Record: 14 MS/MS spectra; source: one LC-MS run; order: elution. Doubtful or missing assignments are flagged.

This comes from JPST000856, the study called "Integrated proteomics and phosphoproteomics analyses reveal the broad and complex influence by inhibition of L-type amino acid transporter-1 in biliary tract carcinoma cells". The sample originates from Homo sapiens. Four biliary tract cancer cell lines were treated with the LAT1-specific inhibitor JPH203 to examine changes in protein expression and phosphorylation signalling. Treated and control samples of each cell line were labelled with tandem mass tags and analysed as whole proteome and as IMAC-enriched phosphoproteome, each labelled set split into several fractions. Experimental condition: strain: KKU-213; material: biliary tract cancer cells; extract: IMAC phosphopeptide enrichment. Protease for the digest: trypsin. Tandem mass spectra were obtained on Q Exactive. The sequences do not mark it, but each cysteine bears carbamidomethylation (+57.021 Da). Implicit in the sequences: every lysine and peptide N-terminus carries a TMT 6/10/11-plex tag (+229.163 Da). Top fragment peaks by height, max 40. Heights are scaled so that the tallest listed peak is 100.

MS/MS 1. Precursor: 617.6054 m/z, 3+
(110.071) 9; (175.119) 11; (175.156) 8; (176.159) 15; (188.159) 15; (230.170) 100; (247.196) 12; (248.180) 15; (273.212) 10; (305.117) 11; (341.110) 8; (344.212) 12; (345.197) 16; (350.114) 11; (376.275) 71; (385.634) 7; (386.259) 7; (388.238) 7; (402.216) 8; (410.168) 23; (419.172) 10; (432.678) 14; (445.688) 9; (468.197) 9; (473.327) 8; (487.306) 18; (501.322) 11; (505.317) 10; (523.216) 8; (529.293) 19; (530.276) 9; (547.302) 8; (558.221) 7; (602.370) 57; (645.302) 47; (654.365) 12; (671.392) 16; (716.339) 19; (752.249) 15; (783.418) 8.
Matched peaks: no assignments
Hits: not identified

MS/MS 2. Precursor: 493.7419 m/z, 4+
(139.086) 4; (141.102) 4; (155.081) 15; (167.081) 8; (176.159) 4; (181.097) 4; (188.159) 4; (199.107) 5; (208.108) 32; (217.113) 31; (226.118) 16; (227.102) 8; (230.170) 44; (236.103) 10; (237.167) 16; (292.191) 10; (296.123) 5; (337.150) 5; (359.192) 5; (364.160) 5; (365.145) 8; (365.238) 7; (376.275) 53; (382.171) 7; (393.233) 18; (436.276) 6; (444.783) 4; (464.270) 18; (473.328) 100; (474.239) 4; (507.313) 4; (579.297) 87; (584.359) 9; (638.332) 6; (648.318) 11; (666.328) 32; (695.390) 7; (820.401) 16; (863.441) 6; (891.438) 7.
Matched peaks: y1 +K 376.275; y2 +P 473.328; y2++ 237.167; b1 +Y 393.233; b2 +A 464.270; b3 +D 579.297; b4 +S 666.328; b6 +PG 820.401; b7 +A 891.438; y3-NH3 584.359; b4-H2O 648.318; a1 365.238; a2 436.276; a4 638.332; a7 863.441; int PG 155.081; int PE-CO 199.107; int QP 226.118; int PE 227.102; cleaved tag 230.170
Hits:
#1 YADSPGASS(ph)PEQPK (0.85)
#2 YADSPGAS(ph)SPEQPK (0.15)
Formula: C77[13C]8H133N18[15N]2O31P | Explained intensity: 74% | Species: Homo sapiens | Order taken from the database: P5-G6, S8-Q12

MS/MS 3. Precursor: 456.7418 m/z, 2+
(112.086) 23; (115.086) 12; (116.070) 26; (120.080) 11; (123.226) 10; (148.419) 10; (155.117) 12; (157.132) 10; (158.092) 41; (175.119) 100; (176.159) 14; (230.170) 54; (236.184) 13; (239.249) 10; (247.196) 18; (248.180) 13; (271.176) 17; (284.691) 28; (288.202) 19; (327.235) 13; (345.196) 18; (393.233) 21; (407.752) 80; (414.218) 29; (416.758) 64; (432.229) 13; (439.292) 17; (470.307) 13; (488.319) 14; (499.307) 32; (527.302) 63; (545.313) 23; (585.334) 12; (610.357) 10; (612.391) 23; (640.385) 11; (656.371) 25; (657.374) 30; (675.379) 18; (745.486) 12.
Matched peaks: no assignments
Hits: no reliable match

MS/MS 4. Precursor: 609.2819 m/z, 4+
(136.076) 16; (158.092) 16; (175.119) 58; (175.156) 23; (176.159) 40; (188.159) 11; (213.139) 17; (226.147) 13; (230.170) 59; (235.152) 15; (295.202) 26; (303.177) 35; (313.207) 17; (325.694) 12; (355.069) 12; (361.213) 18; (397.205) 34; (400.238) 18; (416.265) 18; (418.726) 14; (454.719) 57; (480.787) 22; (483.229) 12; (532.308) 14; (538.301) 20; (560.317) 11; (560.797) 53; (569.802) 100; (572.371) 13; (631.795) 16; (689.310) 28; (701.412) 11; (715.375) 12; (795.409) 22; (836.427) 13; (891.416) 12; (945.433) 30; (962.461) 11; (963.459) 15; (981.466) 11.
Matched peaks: no assignments
Hits: no confident match

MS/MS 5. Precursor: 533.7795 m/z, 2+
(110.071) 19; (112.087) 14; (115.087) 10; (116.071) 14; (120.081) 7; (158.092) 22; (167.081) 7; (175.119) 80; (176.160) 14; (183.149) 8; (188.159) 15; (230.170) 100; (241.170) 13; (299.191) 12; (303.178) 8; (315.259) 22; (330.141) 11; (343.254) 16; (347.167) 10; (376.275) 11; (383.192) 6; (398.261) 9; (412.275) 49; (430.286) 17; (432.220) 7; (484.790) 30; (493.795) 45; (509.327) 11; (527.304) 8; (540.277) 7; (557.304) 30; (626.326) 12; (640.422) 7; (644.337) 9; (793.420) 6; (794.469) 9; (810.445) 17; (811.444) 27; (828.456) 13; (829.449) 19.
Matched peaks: y1 +R 175.119; y3 +GD 347.167; y5 +PL 557.304; b1 +I 343.254; y1-NH3 158.092; y3-NH3 330.141; y5-NH3 540.277; y6-H3PO4 626.326; b2-H3PO4 412.275; b3-H3PO4 509.327; b6-H3PO4 794.469; a1 315.259; parent-H3PO4++ 484.790; int PLGD 383.192; immonium R-NH3 112.087; cleaved tag 230.170
Hits:
#1 IS(ph)PLGDR (0.45)
#2 LS(ph)PLGDR (0.45)

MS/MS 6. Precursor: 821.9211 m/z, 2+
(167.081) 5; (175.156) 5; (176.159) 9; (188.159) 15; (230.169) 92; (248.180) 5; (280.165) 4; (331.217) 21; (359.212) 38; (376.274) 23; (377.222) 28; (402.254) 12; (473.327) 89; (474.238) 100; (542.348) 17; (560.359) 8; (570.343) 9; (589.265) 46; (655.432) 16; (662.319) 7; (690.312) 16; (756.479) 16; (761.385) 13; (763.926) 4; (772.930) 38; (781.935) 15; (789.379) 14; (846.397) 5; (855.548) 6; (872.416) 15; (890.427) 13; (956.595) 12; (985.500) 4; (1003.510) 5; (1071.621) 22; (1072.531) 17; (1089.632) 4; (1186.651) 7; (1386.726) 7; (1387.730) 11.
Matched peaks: no assignments
Hits: unidentified

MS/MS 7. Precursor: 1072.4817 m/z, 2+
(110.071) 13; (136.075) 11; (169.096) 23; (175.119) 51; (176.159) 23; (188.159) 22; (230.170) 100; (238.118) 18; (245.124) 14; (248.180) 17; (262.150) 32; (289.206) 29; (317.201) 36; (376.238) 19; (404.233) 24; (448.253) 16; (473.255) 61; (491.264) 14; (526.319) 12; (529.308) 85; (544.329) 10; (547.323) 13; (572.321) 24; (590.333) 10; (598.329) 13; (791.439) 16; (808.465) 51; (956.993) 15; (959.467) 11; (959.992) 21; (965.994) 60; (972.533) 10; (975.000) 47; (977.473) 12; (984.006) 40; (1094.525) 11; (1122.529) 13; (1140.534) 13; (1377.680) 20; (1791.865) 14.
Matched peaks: y1 +R 175.119; y2 +S 262.150; y5 +PAV 529.308; b1 +S 317.201; b2 +S 404.233; b3 +S 491.264; b4 +V 590.333; y2-NH3 245.124; y6-H3PO4 598.329; y8-H3PO4 808.465; b3-H2O 473.255; b4-H2O 572.321; b9-H3PO4 977.473; b10-H3PO4 1140.534; a1 289.206; a2 376.238; int PA 169.096; immonium Y 136.075; cleaved tag 230.170
Hits:
#1 SSSVGS(ph)SSSYPIS(ph)PAVSR (0.55)
#2 SSSVGSS(ph)SSYPIS(ph)PAVSR (0.20)
#3 SSSVGSSS(ph)SYPIS(ph)PAVSR (0.10)
#4 SSSVGSSSS(ph)YPIS(ph)PAVSR (0.10)
Species: Homo sapiens

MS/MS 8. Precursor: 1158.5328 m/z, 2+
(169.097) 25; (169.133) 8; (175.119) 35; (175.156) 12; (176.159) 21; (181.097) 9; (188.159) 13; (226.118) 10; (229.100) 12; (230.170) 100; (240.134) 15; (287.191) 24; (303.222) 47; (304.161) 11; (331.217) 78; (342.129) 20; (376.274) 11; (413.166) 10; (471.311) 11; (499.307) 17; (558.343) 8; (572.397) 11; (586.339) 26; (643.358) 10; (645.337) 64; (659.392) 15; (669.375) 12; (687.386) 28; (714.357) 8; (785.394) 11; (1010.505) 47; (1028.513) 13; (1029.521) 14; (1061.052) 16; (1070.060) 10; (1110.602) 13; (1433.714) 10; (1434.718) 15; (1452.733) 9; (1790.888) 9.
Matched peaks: y1 +R 175.119; y2 +E 304.161; y5 +PMI 645.337; b1 +T 331.217; b3 +PA 499.307; b4 +S 586.339; b5 +T 687.386; y6-H3PO4 714.357; y7-H3PO4 785.394; y9-H3PO4 1010.505; b5-H2O 669.375; b10-H3PO4 1110.602; a1 303.222; a3 471.311; a4 558.343; a5 659.392; int PA 169.097; int PQ 226.118; int PM 229.100; cleaved tag 230.170
Hits:
#1 TPASTPVSGT(ph)PQAS(ph)PMIER (0.60)
#2 TPASTPVS(ph)GTPQAS(ph)PMIER (0.35)
Species: Homo sapiens

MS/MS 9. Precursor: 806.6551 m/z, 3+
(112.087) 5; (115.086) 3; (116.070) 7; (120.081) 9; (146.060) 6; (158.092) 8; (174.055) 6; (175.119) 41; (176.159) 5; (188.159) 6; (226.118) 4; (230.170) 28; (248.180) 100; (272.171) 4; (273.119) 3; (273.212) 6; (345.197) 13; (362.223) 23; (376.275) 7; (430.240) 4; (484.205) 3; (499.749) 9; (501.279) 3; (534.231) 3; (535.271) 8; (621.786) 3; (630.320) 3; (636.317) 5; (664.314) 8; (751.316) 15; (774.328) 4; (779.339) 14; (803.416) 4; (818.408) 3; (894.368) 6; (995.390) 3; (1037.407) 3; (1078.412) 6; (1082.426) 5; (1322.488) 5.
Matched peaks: no assignments
Hits: no peptide assigned

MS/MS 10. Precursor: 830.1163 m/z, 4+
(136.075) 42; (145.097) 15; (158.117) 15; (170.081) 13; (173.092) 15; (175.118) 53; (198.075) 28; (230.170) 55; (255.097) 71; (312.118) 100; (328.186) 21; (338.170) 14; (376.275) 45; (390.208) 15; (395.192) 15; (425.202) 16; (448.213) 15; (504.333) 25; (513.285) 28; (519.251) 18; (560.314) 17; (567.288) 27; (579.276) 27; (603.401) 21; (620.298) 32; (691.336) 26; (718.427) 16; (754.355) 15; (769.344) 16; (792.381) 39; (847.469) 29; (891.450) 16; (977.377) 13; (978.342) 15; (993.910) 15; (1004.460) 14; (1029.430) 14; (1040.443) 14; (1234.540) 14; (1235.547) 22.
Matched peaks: no assignments
Hits: no peptide assigned

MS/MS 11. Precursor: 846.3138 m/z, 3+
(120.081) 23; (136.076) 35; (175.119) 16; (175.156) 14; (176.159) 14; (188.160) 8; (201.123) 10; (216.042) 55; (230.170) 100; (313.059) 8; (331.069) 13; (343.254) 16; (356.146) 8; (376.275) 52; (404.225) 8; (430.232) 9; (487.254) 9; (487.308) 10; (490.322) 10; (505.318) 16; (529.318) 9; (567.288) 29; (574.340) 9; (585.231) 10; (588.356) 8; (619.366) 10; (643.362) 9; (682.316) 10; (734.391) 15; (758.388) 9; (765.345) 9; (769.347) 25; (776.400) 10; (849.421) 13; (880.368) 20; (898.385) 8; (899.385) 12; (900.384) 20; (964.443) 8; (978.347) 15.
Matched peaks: y1 +R 175.119; y4 +GTA 404.225; y5 +Y 567.288; y6 +D 682.316; y7 +S 769.347; y8 +M 900.384; b3 +S(ph)MG 585.231; b6 +YDD 978.347; b2-H3PO4 430.232; b3-H3PO4 487.254; b5-H3PO4 765.345; b6-H3PO4 880.368; immonium Y 136.076; immonium Y(ph) 216.042; cleaved tag 230.170
Hits:
#1 S(ph)MGYDDLDY(ph)GMMSDYGTAR (0.99)
Formula: C97[13C]4H152N23[15N]O42P2S3 | Explained intensity: 54% | Species: Homo sapiens | Order taken from the database: S1-G3, Y4-D6, L7-M11, G16-A18

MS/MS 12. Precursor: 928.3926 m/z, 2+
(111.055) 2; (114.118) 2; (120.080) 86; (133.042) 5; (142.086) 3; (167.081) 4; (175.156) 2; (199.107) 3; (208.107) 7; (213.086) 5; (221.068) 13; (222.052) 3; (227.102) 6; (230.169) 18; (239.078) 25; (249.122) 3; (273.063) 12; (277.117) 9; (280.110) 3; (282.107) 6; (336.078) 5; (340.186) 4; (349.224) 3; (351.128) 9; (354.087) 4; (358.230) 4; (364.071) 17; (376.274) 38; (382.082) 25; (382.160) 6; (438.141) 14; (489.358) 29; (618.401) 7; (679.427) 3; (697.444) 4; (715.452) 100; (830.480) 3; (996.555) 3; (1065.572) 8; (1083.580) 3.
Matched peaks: no assignments
Hits: unknown

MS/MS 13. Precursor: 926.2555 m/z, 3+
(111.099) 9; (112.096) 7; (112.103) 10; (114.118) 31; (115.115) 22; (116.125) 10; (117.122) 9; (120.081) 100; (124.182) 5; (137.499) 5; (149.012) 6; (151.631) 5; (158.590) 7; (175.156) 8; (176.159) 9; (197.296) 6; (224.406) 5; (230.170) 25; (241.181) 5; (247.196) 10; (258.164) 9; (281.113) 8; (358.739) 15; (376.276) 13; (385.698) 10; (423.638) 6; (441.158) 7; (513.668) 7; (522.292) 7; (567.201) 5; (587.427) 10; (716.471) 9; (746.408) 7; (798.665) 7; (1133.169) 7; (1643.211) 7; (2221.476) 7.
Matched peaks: no assignments
Hits: no confident match

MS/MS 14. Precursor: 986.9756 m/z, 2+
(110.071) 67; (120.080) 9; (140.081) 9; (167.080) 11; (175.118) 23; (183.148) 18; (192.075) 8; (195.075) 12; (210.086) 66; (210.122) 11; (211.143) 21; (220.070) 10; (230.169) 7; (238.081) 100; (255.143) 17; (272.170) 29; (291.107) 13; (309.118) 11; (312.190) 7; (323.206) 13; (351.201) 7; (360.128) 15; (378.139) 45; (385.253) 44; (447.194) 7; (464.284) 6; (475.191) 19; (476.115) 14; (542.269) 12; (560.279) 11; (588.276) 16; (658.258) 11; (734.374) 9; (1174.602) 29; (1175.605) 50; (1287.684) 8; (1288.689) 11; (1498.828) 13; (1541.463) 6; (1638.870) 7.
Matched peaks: no assignments
Hits: unassigned